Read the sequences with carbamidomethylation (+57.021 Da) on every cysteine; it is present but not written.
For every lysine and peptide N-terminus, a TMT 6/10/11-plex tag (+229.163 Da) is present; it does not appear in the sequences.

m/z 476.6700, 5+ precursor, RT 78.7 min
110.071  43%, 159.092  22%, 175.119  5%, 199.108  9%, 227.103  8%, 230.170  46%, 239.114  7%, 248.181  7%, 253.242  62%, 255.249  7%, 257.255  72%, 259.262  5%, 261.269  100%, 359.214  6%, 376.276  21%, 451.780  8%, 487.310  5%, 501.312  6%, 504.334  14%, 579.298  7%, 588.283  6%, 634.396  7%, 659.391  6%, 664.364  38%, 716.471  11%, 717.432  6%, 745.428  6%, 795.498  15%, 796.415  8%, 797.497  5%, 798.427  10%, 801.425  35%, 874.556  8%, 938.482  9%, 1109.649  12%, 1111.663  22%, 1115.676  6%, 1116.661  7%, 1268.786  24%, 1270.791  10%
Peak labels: 376.28 y_1 +K, 504.33 y_2 +Q, 664.36 y_3 +C, 801.43 y_4 +H, 938.48 y_5 +H, 359.21 b_1 +E, 716.47 b_2 +K, 451.78 b_3(2+) +W, 501.31 b_4(2+) +V, 487.31 y_2-17, 874.56 a_3, 110.07 imm(H), 159.09 imm(W), 230.17 tag ion
Likeliest peptide: EKWVPEITHHCQK
Match probability: 99%
Modifications: only the fixed ones | Elemental formula: C99[13C]12H174N25[15N]3O27S | Theoretical neutral mass: 2378.3138 Da | Intensity explained: 38% | Bonds covered: 9 of 12 | Source protein: Cell division control protein 42 (MGAL_10B017043, A0A8B6BFM8) | Position in protein: 492-504 | Organism: Mytilus galloprovincialis

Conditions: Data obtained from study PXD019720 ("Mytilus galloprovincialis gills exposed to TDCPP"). The sample analysed here came from Mytilus galloprovincialis. Sample details: run type: fraction series; material: gills; mixed conditions: control, solvent control (acetone) and TDCPP 10 µg/L at 7 and 28 days; extract: high pH reversed-phase peptide fraction; fraction: fraction 6. The digesting enzyme was trypsin. The experiment used LTQ Orbitrap Elite as its mass spectrometer.